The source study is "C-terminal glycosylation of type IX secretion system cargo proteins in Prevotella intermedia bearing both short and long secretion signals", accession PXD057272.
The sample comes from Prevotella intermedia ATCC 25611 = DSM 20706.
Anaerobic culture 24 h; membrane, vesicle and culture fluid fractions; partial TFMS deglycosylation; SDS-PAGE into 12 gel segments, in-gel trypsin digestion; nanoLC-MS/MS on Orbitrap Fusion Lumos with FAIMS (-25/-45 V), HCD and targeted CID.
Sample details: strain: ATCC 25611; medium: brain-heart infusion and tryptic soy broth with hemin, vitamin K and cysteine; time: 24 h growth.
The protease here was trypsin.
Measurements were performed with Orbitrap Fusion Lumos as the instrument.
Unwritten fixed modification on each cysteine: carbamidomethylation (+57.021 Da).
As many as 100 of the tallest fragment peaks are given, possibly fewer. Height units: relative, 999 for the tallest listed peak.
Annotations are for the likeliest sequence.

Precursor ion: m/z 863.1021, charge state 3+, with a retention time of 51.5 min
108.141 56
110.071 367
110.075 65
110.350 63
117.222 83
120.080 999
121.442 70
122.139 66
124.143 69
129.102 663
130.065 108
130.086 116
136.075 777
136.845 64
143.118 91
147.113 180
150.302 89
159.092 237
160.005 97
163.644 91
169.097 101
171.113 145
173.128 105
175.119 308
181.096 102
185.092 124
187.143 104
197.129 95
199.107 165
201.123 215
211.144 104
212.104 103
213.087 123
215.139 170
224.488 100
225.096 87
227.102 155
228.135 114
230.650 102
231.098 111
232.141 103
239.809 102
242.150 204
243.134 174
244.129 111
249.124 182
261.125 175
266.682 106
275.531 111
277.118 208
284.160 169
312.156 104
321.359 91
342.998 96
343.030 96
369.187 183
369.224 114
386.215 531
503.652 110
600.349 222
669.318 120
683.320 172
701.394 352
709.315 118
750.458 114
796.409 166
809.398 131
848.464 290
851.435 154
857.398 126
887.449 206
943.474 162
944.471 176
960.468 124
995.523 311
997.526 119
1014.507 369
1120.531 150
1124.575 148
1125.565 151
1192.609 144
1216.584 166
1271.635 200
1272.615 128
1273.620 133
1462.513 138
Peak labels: 120.080 [imm. F] | 175.119 [y1] | 201.123 [a2] | 369.187 [y3-17] | 386.215 [y3] | 600.349 [y5] | 701.394 [y6] | 848.464 [y7] | 851.435 [y14^2+] | 995.523 [y8] | 1124.575 [y9] | 1271.635 [y10]
Possible sequences:
1. EVKEETGLTVTEFEFFTTLPNR (confidence 0.90)
Modifications: none
Elemental formula: C117H179N27O39
Calculated monoisotopic mass: 2586.2853 Da
Error: -0.3 ppm
Matched intensity: 27%
Bond coverage: 9 of 21
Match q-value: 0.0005
Precursor neutral mass: 2586.284 Da